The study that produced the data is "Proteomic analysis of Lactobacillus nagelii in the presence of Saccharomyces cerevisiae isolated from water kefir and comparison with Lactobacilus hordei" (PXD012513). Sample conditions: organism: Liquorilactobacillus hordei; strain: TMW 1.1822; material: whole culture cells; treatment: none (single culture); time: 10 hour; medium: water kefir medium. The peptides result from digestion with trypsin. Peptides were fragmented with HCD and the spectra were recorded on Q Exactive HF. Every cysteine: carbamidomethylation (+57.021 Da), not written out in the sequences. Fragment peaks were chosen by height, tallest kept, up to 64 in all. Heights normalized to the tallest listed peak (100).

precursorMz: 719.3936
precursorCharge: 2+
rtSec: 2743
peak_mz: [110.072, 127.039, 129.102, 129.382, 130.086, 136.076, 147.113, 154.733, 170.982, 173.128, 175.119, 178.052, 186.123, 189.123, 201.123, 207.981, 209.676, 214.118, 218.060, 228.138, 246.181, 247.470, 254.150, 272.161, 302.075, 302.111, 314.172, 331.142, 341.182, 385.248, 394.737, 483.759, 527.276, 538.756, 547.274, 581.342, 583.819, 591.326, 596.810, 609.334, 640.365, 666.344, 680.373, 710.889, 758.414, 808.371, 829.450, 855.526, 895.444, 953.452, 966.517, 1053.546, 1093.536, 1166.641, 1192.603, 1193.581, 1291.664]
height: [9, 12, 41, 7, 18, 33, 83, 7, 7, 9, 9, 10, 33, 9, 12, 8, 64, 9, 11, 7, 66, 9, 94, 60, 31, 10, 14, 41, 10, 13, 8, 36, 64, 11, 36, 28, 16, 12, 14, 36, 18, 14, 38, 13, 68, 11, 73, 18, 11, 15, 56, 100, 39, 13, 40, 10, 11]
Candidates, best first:
1. ASLLSHAGQNNVVK | 99%
Modified residues: none
Molecular formula: C61H104N20O20
Calculated monoisotopic mass: 1436.7736 Da
Error: -0.6 ppm
Intensity explained: 75%
Neutral mass: 1436.773 Da
Fragment matches: 1053.546: y_10, 254.150: b_3-H2O, 147.113: y_1, 829.450: y_8, 758.414: y_7, 246.181: y_2, 527.276: y_10(2+), 272.161: b_3, 966.517: y_9, 129.102: y_1-H2O, 1192.603: b_12, 1093.536: b_11, 680.373: b_7, 483.759: y_9(2+), 609.334: b_6, 547.274: b_11(2+), 186.123: internal NV-CO, 581.342: a_6, 130.086: y_1-NH3, 640.365: y_12(2+), 583.819: y_11(2+), 596.810: b_12(2+), 710.889: p-NH3(2+), 385.248: b_4, 1166.641: y_11, 591.326: b_6-H2O, 201.123: internal SL, 1291.664: b_13, 538.756: b_11-NH3(2+), 214.118: internal NV, 110.072: Imm-H, 173.128: internal SL-CO